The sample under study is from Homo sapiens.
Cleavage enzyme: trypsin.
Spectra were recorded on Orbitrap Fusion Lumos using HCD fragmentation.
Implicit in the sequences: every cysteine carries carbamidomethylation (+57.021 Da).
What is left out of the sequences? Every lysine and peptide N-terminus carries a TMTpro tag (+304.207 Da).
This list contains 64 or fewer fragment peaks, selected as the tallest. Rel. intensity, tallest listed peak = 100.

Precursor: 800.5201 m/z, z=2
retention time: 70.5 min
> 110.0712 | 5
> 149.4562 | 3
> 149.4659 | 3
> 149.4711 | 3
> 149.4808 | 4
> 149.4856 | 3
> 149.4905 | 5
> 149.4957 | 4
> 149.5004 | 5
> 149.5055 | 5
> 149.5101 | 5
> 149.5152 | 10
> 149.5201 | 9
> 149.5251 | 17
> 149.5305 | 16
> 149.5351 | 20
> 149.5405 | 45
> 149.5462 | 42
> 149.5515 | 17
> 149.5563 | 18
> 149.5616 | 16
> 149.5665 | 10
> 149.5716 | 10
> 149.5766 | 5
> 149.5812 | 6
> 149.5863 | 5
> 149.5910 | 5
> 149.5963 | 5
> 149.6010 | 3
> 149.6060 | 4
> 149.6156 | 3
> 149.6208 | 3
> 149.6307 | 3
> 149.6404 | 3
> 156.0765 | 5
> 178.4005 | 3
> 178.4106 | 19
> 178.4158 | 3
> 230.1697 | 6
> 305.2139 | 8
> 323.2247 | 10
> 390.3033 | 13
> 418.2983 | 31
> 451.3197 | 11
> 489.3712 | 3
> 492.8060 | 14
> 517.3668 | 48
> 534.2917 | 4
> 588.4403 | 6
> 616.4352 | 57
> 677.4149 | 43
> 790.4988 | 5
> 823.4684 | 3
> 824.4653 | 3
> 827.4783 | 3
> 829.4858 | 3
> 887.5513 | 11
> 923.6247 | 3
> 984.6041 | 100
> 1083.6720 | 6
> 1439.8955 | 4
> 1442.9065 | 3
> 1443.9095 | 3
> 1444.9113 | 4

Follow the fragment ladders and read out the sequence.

Since the precursor at m/z 800.5201 has charge 2+, its neutral mass is 1599.026 Da.

y series, read from the C-terminus, beginning at water plus a proton (19.018):
y1 451.3197: +432.3019 = K(+304.21)
y3 677.4149: +226.0952 = a gap that fits E + P (order open)
y4 790.4988: +113.0839 = L/I
y5 887.5513: +97.0525 = P
y6 984.6041: +97.0528 = P
y7 1083.6720: +99.0679 = V
From the last y ion to the whole peptide (MH+): 516.36 = a gap that fits L/I + V, after taking off the terminal +304.21 (order open)

From a start of one proton (1.007), the b ions read from the N-terminal end:
b1 418.2983: +417.2910 = L/I with the terminal +304.21
b2 517.3668: +99.0685 = V
b3 616.4352: +99.0684 = V
b 923.6247: +307.1895 = residues left unassigned
From the end of the b ladder to the whole peptide (MH+, less water): 658.40 = residues left unassigned

Combined: LVVPPL<226.0952>K. These steps give only the mass of each gap. Read L as L or I.

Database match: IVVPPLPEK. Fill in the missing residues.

226.0952: PE, 226.095 by calculation
The peptide's calculated mass is 1599.026 Da.

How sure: 0.99
What each peak is: 305.2139 tag ion, 390.3033 a1, 418.2983 b1, 451.3197 y1, 489.3712 a2, 492.8060 y6++, 517.3668 b2, 534.2917 PPLPE internal, 588.4403 a3, 616.4352 b3, 677.4149 y3, 790.4988 y4, 887.5513 y5, 923.6247 b6, 984.6041 y6, 1083.6720 y7